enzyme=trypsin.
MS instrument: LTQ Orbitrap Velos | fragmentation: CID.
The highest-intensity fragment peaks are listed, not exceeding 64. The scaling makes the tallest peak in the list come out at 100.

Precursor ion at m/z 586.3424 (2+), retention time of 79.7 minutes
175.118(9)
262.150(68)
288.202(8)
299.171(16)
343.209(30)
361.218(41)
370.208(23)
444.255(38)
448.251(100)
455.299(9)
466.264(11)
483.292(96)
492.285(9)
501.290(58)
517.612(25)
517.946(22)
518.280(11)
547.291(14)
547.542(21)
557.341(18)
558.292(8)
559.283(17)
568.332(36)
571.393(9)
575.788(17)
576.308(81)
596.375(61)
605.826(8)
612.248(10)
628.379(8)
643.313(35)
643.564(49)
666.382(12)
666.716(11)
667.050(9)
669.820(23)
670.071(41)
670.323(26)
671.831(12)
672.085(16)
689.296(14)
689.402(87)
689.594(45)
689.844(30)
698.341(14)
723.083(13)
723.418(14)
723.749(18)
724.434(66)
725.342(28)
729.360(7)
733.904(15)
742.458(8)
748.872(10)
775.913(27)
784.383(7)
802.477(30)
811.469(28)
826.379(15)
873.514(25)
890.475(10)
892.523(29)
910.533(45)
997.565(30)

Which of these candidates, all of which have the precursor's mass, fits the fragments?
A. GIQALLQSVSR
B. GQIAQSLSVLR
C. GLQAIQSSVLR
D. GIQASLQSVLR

Choice A, GIQALLQSVSR. The number of matched b and y ions is 16 for A, 7 for B, 10 for C and 8 for D.

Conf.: near certain, 99%
Assigned peaks:
175.118	y1
262.150	y2
361.218	y3
448.251	y4
576.308	y5
802.477	y7
873.514	y8
501.290	y9(2+)
299.171	b3
370.208	b4
483.292	b5
596.375	b6
724.434	b7
811.469	b8
910.533	b9
997.565	b10
343.209	y3-H2O
559.283	y5-NH3
492.285	y9-H2O(2+)
466.264	b5-NH3
892.523	b9-H2O
455.299	a5